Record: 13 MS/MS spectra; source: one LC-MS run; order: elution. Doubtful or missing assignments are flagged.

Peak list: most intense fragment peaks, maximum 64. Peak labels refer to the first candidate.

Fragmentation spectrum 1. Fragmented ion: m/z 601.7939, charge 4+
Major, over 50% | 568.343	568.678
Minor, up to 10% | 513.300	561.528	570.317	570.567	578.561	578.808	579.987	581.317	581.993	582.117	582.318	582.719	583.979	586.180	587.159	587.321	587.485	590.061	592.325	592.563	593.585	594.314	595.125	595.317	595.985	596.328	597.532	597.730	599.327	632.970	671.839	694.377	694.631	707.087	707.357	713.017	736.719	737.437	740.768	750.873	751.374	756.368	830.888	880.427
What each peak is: 671.839 is y11++ | 707.357 is y12++ | 750.873 is y13++ | 830.888 is y14++ | 880.427 is y15++ | 632.970 is y16+++ | 756.368 is y19+++ | 597.532 is parent-NH3++++
Candidates, best first:
1. HNQKHVC[Carbamidomethyl]SAC[Carbamidomethyl]GYPAARKRTY	fairly confident, 90%
Monoisotopic mass: 2403.1437 Da
Backbone bonds with an ion: 7 of 19
Precursor neutral mass: 2403.146 Da

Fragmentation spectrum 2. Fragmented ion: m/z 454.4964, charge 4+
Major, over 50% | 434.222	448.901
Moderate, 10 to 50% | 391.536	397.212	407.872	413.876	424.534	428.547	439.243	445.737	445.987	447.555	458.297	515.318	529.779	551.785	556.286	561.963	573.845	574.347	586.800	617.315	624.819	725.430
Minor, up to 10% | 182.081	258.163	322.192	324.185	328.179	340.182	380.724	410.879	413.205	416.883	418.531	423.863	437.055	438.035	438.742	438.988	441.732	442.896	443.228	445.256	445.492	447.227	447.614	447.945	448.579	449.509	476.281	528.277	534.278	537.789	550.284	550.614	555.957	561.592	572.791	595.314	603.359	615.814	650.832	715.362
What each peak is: 458.297 is y4 | 515.318 is y5 | 258.163 is y5++ | 322.192 is y6++ | 529.779 is b11++ | 586.800 is b12++ | 391.536 is b12+++ | 650.832 is b13++ | 434.222 is b13+++ | 528.277 is b16+++ | 561.963 is b17+++
Candidates, best first:
1. MSIRRAGSAGANQGPKTL	fairly confident, 90%
Monoisotopic mass: 1813.9581 Da
Backbone bonds with an ion: 6 of 17
Precursor neutral mass: 1813.956 Da

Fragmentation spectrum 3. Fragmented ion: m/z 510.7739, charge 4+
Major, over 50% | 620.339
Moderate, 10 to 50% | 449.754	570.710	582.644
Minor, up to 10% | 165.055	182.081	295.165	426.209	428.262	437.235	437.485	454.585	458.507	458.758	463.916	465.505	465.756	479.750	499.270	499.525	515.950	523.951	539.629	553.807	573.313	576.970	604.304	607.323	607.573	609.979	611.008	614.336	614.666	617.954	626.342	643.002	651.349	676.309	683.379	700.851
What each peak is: 182.081 is y1 | 295.165 is y2 | 651.349 is y5 | 523.951 is y14+++ | 609.979 is y16+++ | 643.002 is y17+++ | 463.916 is b13+++ | 515.950 is b14+++ | 539.629 is b15+++ | 582.644 is b16+++ | 620.339 is b17+++
Candidates, best first:
1. IVEEARRGGVQGHRAELY	fairly confident, 90%
Monoisotopic mass: 2039.0661 Da
Backbone bonds with an ion: 8 of 17
Precursor neutral mass: 2039.066 Da

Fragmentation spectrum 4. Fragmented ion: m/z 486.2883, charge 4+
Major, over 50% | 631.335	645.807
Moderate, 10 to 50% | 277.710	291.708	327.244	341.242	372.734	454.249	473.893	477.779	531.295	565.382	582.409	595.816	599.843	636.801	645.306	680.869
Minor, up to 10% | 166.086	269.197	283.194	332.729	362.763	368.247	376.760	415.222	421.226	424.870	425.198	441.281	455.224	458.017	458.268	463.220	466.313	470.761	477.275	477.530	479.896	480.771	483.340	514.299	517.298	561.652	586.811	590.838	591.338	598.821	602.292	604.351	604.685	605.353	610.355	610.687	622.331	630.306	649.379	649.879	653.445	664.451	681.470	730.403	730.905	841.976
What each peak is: 517.298 is y4 | 372.734 is y6++ | 480.771 is y8++ | 531.295 is y9++ | 595.816 is y10++ | 631.335 is y11++ | 421.226 is y11+++ | 680.869 is y12++ | 454.249 is y12+++ | 730.403 is y13++ | 605.353 is y16+++ | 483.340 is b4 | 582.409 is b5 | 291.708 is b5++ | 681.470 is b6 | 341.242 is b6++ | 376.760 is b7++ | 441.281 is b8++ | 599.843 is b11++ | 649.379 is b12++ | 841.976 is b15++ | 561.652 is b15+++ | 604.351 is b16+++ | 586.811 is y10-H2O++ | 622.331 is y11-H2O++ | 466.313 is b4-NH3 | 565.382 is b5-NH3 | 283.194 is b5-NH3++ | 664.451 is b6-NH3 | 332.729 is b6-NH3++ | 368.247 is b7-NH3++ | 590.838 is b11-H2O++ | 514.299 is int. KQEK | 604.685 is b16+++ isotope | 649.879 is b12++ isotope | 730.905 is y13++ isotope
Candidates, best first:
1. KRVVVVAETSEVKQEKL	confident, 99%
Monoisotopic mass: 1941.1259 Da
Backbone bonds with an ion: 12 of 16
Precursor neutral mass: 1941.124 Da

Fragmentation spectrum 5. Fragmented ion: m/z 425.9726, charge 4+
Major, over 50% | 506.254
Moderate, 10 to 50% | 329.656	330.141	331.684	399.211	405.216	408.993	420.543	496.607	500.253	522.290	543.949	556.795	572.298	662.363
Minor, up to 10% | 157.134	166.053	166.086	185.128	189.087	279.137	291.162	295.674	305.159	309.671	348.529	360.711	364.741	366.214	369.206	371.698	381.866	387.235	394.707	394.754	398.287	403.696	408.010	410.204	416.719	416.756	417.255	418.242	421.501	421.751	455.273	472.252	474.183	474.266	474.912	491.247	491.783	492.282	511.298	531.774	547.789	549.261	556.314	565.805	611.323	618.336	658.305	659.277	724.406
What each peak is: 522.290 is y10++ | 348.529 is y10+++ | 506.254 is y14+++ | 543.949 is y15+++ | 185.128 is b2 | 658.305 is b6 | 329.656 is b6++ | 157.134 is a2 | 474.183 is int. DKDD
Candidates, best first:
1. ALDKDDPAKEDSVKGL	fairly confident, 90%
Monoisotopic mass: 1699.8628 Da
Backbone bonds with an ion: 3 of 15
Precursor neutral mass: 1699.861 Da

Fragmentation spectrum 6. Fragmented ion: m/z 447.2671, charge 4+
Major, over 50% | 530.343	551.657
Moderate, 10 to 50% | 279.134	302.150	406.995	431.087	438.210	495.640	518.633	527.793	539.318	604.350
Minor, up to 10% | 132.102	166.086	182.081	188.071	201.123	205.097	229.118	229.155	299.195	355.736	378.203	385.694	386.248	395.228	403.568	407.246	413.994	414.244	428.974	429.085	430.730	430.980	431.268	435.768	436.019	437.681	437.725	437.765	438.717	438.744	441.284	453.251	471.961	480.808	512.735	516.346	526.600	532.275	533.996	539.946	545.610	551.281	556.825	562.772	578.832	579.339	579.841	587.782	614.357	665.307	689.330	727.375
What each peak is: 205.097 is y1 | 302.150 is y2 | 453.251 is y8++ | 539.318 is y14+++ | 441.284 is b8++ | 495.640 is b14+++ | 480.808 is b9-H2O++ | 530.343 is b10-H2O++
Candidates, best first:
1. AVARKLLEPVKAAHPW	leaning, 75%
Precursor neutral mass: 1785.039 Da

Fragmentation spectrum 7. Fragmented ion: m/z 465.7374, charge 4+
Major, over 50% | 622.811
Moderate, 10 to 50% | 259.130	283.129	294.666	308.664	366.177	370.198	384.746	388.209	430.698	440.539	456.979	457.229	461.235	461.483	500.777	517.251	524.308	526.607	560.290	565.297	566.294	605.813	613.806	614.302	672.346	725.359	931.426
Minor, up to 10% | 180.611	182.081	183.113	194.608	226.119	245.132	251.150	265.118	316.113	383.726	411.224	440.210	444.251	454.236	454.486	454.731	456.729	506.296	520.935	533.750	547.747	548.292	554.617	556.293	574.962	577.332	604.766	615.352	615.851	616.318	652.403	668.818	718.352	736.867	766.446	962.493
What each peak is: 182.081 is y1 | 283.129 is y2 | 411.224 is y3 | 524.308 is y4 | 652.403 is y5 | 766.446 is y6 | 383.726 is y6++ | 500.777 is y8++ | 565.297 is y9++ | 622.811 is y10++ | 672.346 is y11++ | 736.867 is y12++ | 574.962 is y14+++ | 251.150 is b2 | 388.209 is b3 | 194.608 is b3++ | 517.251 is b4 | 259.130 is b4++ | 616.318 is b5 | 308.664 is b5++ | 366.177 is b6++ | 430.698 is b7++ | 931.426 is b8 | 547.747 is b9++ | 604.766 is b10++ | 668.818 is b11++ | 725.359 is b12++ | 526.607 is b13+++ | 560.290 is b14+++ | 265.118 is y2-H2O | 506.296 is y4-H2O | 556.293 is y9-H2O++ | 613.806 is y10-H2O++ | 614.302 is y10-NH3++ | 370.198 is b3-H2O | 461.235 is parent-H2O++++ | 461.483 is parent-NH3++++ | 316.113 is int. DEA
Candidates, best first:
1. HLHEVDEAYNKIKTY	confident, 99%
Monoisotopic mass: 1858.9214 Da
Backbone bonds with an ion: 14 of 14
Precursor neutral mass: 1858.920 Da

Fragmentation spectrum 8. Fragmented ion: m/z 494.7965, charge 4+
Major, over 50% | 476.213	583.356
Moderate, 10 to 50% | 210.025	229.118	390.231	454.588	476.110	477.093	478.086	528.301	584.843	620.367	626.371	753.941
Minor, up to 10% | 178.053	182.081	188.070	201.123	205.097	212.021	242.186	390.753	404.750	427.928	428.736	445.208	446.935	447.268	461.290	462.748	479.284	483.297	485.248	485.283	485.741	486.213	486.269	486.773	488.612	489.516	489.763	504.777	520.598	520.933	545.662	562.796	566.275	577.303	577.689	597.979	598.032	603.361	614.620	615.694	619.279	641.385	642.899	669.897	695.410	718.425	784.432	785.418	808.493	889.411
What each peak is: 528.301 is y9++ | 584.843 is y10++ | 390.231 is y10+++ | 641.385 is y11++ | 427.928 is y11+++ | 669.897 is y12++ | 446.935 is y12+++ | 718.425 is y13++ | 479.284 is y13+++ | 753.941 is y14++ | 545.662 is y15+++ | 583.356 is y16+++ | 626.371 is y17+++ | 229.118 is b2 | 695.410 is b7 | 808.493 is b8 | 404.750 is b8++ | 461.290 is b9++ | 615.694 is b17+++ | 201.123 is a2 | 242.186 is int. IK | 447.268 is y12+++ isotope
Candidates, best first:
1. VEIKAPGIIARQSVREPL	confident, 99%
Monoisotopic mass: 1975.1578 Da
Backbone bonds with an ion: 10 of 17
Precursor neutral mass: 1975.157 Da

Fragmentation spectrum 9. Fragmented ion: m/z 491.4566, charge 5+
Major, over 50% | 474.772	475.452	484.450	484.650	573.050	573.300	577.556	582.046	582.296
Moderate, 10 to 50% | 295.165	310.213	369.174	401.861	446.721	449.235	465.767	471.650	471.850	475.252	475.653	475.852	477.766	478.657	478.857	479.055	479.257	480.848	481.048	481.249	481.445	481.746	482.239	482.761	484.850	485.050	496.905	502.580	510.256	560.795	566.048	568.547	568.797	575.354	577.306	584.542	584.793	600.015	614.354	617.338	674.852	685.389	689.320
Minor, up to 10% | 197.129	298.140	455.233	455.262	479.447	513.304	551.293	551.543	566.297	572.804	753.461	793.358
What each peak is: 474.772 is y9++ | 560.795 is y11++ | 617.338 is y12++ | 674.852 is y13++ | 502.580 is b13+++ | 465.767 is y9-H2O++ | 478.657 is parent-CH4SO^5 | 478.857 is parent-CH4SO^5 isotope | 479.055 is parent-CH4SO^5 2nd isotope | 479.257 is parent-CH4SO^5 3rd isotope
Candidates, best first:
1. KSSREELM[Oxidation]KDIGDLSKKISGSE	tentative, 60%
Precursor neutral mass: 2452.247 Da

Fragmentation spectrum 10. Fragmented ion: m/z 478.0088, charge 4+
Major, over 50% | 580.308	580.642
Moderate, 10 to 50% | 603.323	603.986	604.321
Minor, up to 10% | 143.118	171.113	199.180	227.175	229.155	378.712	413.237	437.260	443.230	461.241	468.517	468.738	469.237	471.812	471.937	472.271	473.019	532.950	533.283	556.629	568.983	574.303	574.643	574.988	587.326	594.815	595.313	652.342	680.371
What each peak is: 437.260 is y8++ | 594.815 is y11++ | 532.950 is y15+++ | 556.629 is y16+++ | 580.308 is y17+++ | 603.986 is y18+++ | 171.113 is b2 | 461.241 is b10++ | 533.283 is b6-H2O | 143.118 is a2 | 580.642 is y17+++ isotope | 595.313 is y11++ isotope | 604.321 is y18+++ isotope
Candidates, best first:
1. VAAATHGLAEDAERIGSKL	fairly confident, 90%
Monoisotopic mass: 1908.0065 Da
Backbone bonds with an ion: 7 of 18
Precursor neutral mass: 1908.006 Da

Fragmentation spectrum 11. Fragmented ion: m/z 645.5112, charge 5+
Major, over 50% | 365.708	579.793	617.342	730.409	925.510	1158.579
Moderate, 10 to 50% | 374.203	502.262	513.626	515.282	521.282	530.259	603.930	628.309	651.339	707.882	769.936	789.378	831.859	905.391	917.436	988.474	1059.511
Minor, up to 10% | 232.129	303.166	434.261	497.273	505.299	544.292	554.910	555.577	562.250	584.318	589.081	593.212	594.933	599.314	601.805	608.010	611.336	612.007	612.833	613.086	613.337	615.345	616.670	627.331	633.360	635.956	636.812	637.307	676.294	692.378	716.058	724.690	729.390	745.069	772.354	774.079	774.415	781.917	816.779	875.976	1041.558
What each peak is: 544.292 is y10++ | 601.805 is y11++ | 651.339 is y12++ | 707.882 is y13++ | 521.282 is y14+++ | 831.859 is b15++ | 554.910 is b15+++ | 905.391 is b16++ | 603.930 is b16+++
Candidates, best first:
1. SAHARDEHTLDEANDFIVDPAARAANRNF	tentative, 60%
Precursor neutral mass: 3222.520 Da
Probably co-isolated: IDIRAIREKEASGVPDVPGAASSKL (4+, m/z 645.61): 434.261 is y4 | 505.299 is y5 | 633.360 is y7 | 730.409 is y8 | 1041.558 is y11

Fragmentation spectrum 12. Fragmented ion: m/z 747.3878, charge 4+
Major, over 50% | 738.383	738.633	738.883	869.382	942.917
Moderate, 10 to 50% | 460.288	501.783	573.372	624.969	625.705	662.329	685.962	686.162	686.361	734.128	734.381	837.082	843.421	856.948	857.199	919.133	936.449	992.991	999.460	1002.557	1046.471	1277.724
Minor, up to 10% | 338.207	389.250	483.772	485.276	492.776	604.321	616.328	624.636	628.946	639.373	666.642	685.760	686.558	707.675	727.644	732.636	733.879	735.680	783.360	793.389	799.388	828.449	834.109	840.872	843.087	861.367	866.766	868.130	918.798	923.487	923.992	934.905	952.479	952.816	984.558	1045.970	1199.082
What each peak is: 389.250 is y3 | 460.288 is y4 | 573.372 is y5 | 1002.557 is y10 | 501.783 is y10++ | 834.109 is y23+++ | 936.449 is b18++ | 624.636 is b18+++ | 992.991 is b19++ | 662.329 is b19+++ | 843.087 is b25+++ | 866.766 is b26+++ | 918.798 is b27+++ | 952.479 is b28+++ | 492.776 is y10-H2O++ | 624.969 is b18+++ isotope | 843.421 is b25+++ isotope | 919.133 is b27+++ isotope | 952.816 is b28+++ isotope
Candidates, best first:
1. AADGATPTKDNC[Carbamidomethyl]DSVIRVIPSGSTIARTL	fairly confident, 90%
Monoisotopic mass: 2985.5189 Da
Backbone bonds with an ion: 8 of 28
Precursor neutral mass: 2985.522 Da

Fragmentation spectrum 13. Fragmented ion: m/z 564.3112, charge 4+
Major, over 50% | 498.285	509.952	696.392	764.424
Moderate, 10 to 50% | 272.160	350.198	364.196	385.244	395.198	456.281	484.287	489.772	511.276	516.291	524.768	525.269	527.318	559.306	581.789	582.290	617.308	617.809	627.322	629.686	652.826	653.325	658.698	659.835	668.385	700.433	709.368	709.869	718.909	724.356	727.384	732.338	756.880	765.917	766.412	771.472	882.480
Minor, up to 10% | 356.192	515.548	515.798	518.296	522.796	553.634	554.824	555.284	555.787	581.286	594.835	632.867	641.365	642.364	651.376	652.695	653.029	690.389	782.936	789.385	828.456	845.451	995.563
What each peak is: 594.835 is y11++ | 651.376 is y12++ | 764.424 is y14++ | 509.952 is y14+++ | 828.456 is y16++ | 727.384 is b8 | 364.196 is b8++ | 709.368 is b8-H2O | 525.269 is b11-NH3++ | 617.809 is b13-H2O++ | 653.325 is b14-H2O++ | 709.869 is b15-H2O++
Candidates, best first:
1. AGNRVTGAPELDAALADKIKPF	tentative, 60%
Precursor neutral mass: 2253.216 Da

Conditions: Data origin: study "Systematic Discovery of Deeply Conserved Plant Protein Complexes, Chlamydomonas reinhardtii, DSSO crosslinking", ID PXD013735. The sample analysed here came from Chlamydomonas reinhardtii. Sample conditions: run type: fraction series; strain: UTEX 90; material: whole-cell native extract; treatment: DSSO crosslinking (0.5 mM, 1 hour); extract: size exclusion chromatography fraction of native extract; fraction: SEC fraction 14. Proteolysis: chymotrypsin. For these measurements the instrument was Orbitrap Fusion Lumos and fragmentation was done by CID.